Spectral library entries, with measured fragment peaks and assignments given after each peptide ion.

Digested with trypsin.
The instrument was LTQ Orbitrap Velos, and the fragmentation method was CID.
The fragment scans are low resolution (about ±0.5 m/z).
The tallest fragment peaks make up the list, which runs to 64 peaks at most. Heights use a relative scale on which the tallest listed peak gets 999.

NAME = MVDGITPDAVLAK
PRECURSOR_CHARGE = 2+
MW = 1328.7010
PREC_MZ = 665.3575
                   mz    Relative intensity                   ion
=================================================================
               203.12                    29                    a2
               231.09                    35                    b2
               286.10                    32
               331.25                    28                    y3
               346.10                    47                    b3
               403.21                    36                    b4
               417.21                    57
               488.32                   128                    a5
               498.10                    28
               499.42                    62
               508.36                   103
               516.31                   230                    b5
               517.37                    28                b5 13C
               541.38                    54
               550.38                    29                 y11++
               559.35                   121
               589.40                    32                    a6
               599.28                    58
               600.15                    39
               601.30                    29
               604.40                    34
               605.37                    28
               607.52                    34
               612.68                    27
               617.26                   157                    b6
               619.36                    28
               637.48                    34
               644.49                    41
               647.58                   117
               648.39                    36
               653.08                    79
               654.46                    34
               655.75                    89
               656.51                   291       precursor-H2O++
               694.43                    53
               713.52                   394                    y7
               714.53                    55
               718.59                    35
               742.43                    45
               760.48                    50
               761.37                    29
               771.54                   110
               805.43                    40
               814.54                   999                    y8
               815.53                   164                y8 13C
               823.51                    42
               832.67                    31
               858.70                   240
               859.62                   111
               873.52                    47
               874.60                    27
               880.59                    34
               927.58                    73                    y9
               932.70                    51
               984.66                    98                   y10
               995.61                    30
               997.61                    59
               999.67                    36                   b10
              1066.56                    91
              1099.68                   368                   y11
              1100.67                   108               y11 13C
              1103.50                   133
              1104.49                    42
              1183.72                    34                   b12
Match confidence: very high, 99%

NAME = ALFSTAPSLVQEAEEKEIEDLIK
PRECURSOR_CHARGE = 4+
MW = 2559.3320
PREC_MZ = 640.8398
                   mz    Relative intensity                   ion
=================================================================
               495.38                   162
               518.97                   208
               520.03                   169
               528.30                   156
               534.54                   490
               545.34                   160
               558.62                   188
               595.30                   158
               596.15                   233
               597.08                   210
               599.66                   184
               611.62                   269
               612.58                   216
               613.40                   302
               615.65                   202
               617.46                   223                    y5
               618.74                   162
               621.72                   232
               622.44                   404
               623.42                   681
               624.37                   302
               626.60                   214
               627.77                   252
               631.53                   360
               632.41                   295
               657.65                   211
               676.63                   210
               698.24                   183
               703.35                   175
               709.14                   180
               723.72                   382                 y12++
               724.83                   301
               730.55                   163                    y6
               733.70                   267
               737.85                   187
               738.65                   303
               758.47                   175
               759.49                   178
               760.66                   248
               763.26                   176
               764.43                   206
               766.41                   277
               773.43                   157
               774.80                   255
               782.15                   201
               786.92                   574
               787.81                   828        y13++ or b15++
               788.74                   232
               791.57                   167
               792.85                   401                y21+++
               797.58                   280
               798.94                   206
               801.24                   999
               802.30                   474
               805.58                   240
               815.41                   175
               829.40                   167
               836.97                   187                 y14++
               845.53                   221
               854.03                   173
               870.33                   185
               939.51                   210
               971.72                   167
               985.90                   267
Match confidence: very high, 99%

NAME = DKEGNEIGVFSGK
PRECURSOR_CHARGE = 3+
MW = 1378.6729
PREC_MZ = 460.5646
                   mz    Relative intensity                   ion
=================================================================
               157.12                    16
               185.14                    21
               221.14                   151
               222.16                    26
               226.13                    18
               244.16                    19
               249.10                   120
               250.08                    19
               269.23                    19
               291.20                    16
               297.69                    43                  y6++
               328.31                    25
               336.51                    22
               337.36                    56                  b6++
               348.22                    40
               349.42                    16
               354.33                    57                  y7++
               355.21                    15
               368.43                    16
               371.04                    77
               376.05                    41
               377.09                    25
               379.77                   320
               385.00                   189              b7-H2O++
               385.75                    20
               393.76                   449                  b7++
               400.48                    41
               413.52                    34
               422.35                    56
               438.28                   166                    y4
               439.23                    22                y4 13C
               442.23                    17
               443.06                    22
               448.71                    33
               449.65                    51
               450.58                    71
               451.39                    49
               453.77                    31
               471.96                    38                  b9++
               515.61                   260
               516.48                    83
               522.68                    16
               537.38                    61                    y5
               543.53                    43
               544.37                    19
               545.48                    23                 b10++
               565.14                   999
               565.99                   330
               566.91                    16
               568.82                    19
               578.20                    18
               594.40                   912                    y6
               595.35                   102                y6 13C
               658.43                    29
               664.50                    40
               672.73                    17
               673.38                   304                    b6
               674.33                    39                b6 13C
               692.53                    17
               707.48                    42                    y7
               735.42                   119
               736.44                    46
               786.44                    39                    b7
               843.48                    16
Match confidence: very high, 99%

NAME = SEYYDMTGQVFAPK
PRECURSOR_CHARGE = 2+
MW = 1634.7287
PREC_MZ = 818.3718
                   mz    Relative intensity                   ion
=================================================================
               244.09                   128                    y2
               315.17                   390                    y3
               380.17                   143                    b3
               462.29                   342                    y4
               489.27                    83
               515.32                    60                    a4
               543.24                    55                    b4
               561.48                   275                    y5
               562.40                    60                y5 13C
               629.07                    57                 y11++
               640.22                    87                b5-H2O
               658.16                   156                    b5
               659.37                    54
               689.46                   143                    y6
               701.73                   109
               710.56                   607                 y12++
               724.88                   504
               746.46                   707                    y7
               747.50                   183                y7 13C
               760.89                    61
               771.11                    81
               774.56                    72
               787.73                   113
               789.25                   286                    b6
               790.48                    85
               798.09                    57
               800.67                   212
               801.55                   114
               809.67                   331       precursor-H2O++
               847.56                   589                    y8
               848.56                   229                y8 13C
               854.34                    78
               872.39                   161                b7-H2O
               873.48                    65            b7-H2O 13C
               890.37                   255                    b7
               891.39                   100                b7 13C
               929.58                    68                b8-H2O
               947.43                    91                    b8
               954.47                   132
               978.61                   365                    y9
               979.63                   112                y9 13C
              1041.64                   150
              1057.53                    77                b9-H2O
              1075.55                   202         b9 or y10-H2O
              1076.62                    88
              1093.61                   493                   y10
              1094.64                   245               y10 13C
              1105.68                    64
              1156.62                    66               b10-H2O
              1157.61                    53
              1174.61                   340                   b10
              1175.67                   164               b10 13C
              1204.70                    64
              1256.70                   264                   y11
              1257.74                   179               y11 13C
              1303.55                   163               b11-H2O
              1304.67                   114           b11-H2O 13C
              1321.57                   938                   b11
              1322.68                   458               b11 13C
              1374.70                   180               b12-H2O
              1375.76                   131           b12-H2O 13C
              1392.63                   999                   b12
              1393.67                   490               b12 13C
              1419.74                    84                   y12
Match confidence: very high, 99%

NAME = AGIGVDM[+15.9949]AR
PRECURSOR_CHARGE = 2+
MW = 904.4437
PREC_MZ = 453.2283
                   mz    Relative intensity                   ion
=================================================================
               175.07                    34                    y1
               197.06                    33
               214.01                    29
               242.08                   115                    b3
               246.16                    36                    y2
               255.97                    44
               271.18                    46                    a4
               285.15                    26
               299.15                    83                    b4
               341.37                    27
               344.66                   112
               353.50                    59
               360.81                    28
               363.17                    36
               365.14                    28
               370.24                   196                    a5
               371.17                    28
               372.95                    32
               375.16                    27                y3-H2O
               381.22                    65
               386.48                    28
               389.30                   609                  y7++
               391.34                    52
               393.14                    99                    y3
               394.26                    28                y3 13C
               395.09                    52
               396.44                    29
               398.25                   301                    b5
               399.35                    45                b5 13C
               407.18                    48
               408.25                    48
               409.08                    58
               411.25                    52
               416.49                    45
               417.48                   120
               418.34                    42
               421.40                    81
               422.34                    36
               424.25                    30
               425.22                    47
               431.07                    39
               432.08                    40
               433.08                    47
               434.20                    97
               435.13                   310
               435.82                   414
               436.97                   152
               438.31                    48
               440.60                    52
               441.48                    57
               443.58                   259
               444.44                   650       precursor-H2O++
               446.70                    26
               508.24                   662                    y4
               509.21                   120                y4 13C
               513.23                    45                    b6
               550.60                    31
               587.40                    35
               607.27                   226                    y5
               608.35                    33                y5 13C
               664.32                   999                    y6
               665.40                   202                y6 13C
               706.35                    92
               731.38                    32                    b8
Match confidence: very high, 99%